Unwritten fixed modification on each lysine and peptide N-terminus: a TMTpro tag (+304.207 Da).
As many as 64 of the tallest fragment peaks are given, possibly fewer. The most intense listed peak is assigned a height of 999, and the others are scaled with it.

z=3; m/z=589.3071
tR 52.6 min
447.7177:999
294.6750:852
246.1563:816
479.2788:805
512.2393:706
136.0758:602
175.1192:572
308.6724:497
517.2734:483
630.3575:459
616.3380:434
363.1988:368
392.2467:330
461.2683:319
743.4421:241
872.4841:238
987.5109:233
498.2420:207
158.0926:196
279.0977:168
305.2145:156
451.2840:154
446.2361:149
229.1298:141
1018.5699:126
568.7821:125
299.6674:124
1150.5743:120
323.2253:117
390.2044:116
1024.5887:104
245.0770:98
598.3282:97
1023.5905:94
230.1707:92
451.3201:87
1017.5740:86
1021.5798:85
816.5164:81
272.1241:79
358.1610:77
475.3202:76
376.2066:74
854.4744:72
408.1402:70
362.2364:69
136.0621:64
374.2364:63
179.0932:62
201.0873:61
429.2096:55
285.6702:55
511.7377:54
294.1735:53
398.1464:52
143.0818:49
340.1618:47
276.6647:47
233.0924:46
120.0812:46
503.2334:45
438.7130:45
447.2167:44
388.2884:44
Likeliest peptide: SSHYDELLAAEAR (99%)
Mods: only the fixed ones
Chemical formula: C70[13C]7H121N19[15N]2O26
Error: +1.6 ppm
Explained intensity: 76%
Bond coverage: 11 of 12
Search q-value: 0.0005
Source protein: Staphylococcal nuclease domain-containing protein 1 (Snd1, Q78PY7)
Taxon: Mus musculus
Precursor neutral mass: 1764.899 Da
Explained peaks:
ion	m/z
imm. Y	136.0758
internal AA	143.0818
y1-NH3	158.0926
y1	175.1192
internal AE	201.0873
y2-NH3	229.1298
internal DE	245.0770
y2	246.1563
internal AAE	272.1241
internal YD	279.0977
b3-H2O 2+	299.6674
whole tag	305.2145
b3 2+	308.6724
internal DEL	358.1610
b4 2+	390.2044
b1	392.2467
internal YDE	408.1402
y4-NH3	429.2096
b5-H2O 2+	438.7130
y4	446.2361
b5 2+	447.7177
a2	451.2840
b2-H2O	461.2683
b2	479.2788
b6-H2O 2+	503.2334
b6 2+	512.2393
y5	517.2734
b7 2+	568.7821
b3-H2O	598.3282
b3	616.3380
y6	630.3575
y7	743.4421
y8-H2O	854.4744
y8	872.4841
y9	987.5109
y10	1150.5743

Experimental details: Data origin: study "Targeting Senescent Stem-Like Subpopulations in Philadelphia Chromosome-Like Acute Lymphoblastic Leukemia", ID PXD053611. Derived from Mus musculus. Recorded for this sample: run type: fraction series; material: leukemia cells from xenograft; health: CRLF2-rearranged Ph-like B-cell acute lymphoblastic leukemia; treatment: ruxolitinib in vivo; extract: TiO2 phosphopeptide enrichment; mixed channels: ruxolitinib 0, 3, 7, 28, 56 days in two xenograft models; fraction: 9. The protease used was trypsin. Instrument used: Q Exactive HF. Fragmentation used: HCD.